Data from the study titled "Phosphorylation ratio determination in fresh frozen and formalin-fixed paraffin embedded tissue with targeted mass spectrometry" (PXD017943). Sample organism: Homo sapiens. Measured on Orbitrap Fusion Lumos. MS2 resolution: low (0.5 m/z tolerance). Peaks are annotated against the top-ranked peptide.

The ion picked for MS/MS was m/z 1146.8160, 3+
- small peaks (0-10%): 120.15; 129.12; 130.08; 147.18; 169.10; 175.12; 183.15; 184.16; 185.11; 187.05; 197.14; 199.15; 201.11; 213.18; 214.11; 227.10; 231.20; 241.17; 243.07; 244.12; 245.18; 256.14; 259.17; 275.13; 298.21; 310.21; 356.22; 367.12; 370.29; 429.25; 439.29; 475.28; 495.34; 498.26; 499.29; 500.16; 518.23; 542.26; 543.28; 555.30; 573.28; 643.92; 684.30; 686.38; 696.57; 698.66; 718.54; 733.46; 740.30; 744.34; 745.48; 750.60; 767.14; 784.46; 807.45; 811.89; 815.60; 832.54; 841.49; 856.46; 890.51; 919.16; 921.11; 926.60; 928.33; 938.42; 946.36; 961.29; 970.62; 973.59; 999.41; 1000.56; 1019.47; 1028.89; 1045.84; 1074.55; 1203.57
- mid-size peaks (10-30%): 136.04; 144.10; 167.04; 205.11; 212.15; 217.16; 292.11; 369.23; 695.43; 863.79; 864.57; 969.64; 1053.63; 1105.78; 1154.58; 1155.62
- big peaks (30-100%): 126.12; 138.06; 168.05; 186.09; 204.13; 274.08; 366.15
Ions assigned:
147.18,y1 +K
310.21,y2 +Y
439.29,y3 +E
938.42,y7
1053.63,y8 +D
1154.58,y9 +T
863.79,y14^2
921.11,y15^2 +N
969.64,y16^2 +P
518.23,b5
292.11,y2-H2O
744.34,b7-NH3
946.36,b9-NH3
856.46,b16-H3PO4^2
973.59,b18-H3PO4^2
274.08,a3
120.15,immonium F
136.04,immonium Y
1155.62,y9 M+1
Ranked matches:
1) GDEDTKDDSEET(ph)VPNPFSQLTDQELEEYK | 40%
2) GDEDTKDDS(ph)EETVPNPFSQLTDQELEEYK | 30%
3) GDEDT(ph)KDDSEETVPNPFSQLTDQELEEYK | 15%
Species: Homo sapiens
Measured neutral mass: 3437.426 Da